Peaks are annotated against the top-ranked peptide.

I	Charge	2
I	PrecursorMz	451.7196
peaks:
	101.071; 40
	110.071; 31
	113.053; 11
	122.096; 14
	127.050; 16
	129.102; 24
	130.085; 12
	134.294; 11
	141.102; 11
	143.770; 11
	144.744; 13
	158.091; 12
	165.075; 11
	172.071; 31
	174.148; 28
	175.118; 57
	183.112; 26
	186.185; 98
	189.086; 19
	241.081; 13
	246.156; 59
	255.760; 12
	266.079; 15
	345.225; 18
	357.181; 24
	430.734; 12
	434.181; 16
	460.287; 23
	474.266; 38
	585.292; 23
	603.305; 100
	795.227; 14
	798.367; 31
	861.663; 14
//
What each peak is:
m/z 175.118: y1
m/z 246.156: y2
m/z 345.225: y3
m/z 474.266: y4
m/z 603.305: y5
m/z 172.071: b2
m/z 158.091: y1-NH3
m/z 585.292: y5-H2O
m/z 357.181: y6-H2O++
m/z 101.071: imm(Q)
Call: NGQEEVAR 99%
Molecular formula: C35H59N13O15; Calculated mass: 901.4254 Da; Cleavages seen: 6 of 7; Neutral mass: 901.425 Da

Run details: Protease for the digest: trypsin. Run on Q Exactive. Fragment m/z values are singly charged equivalents where a charge could be assigned, and as recorded otherwise.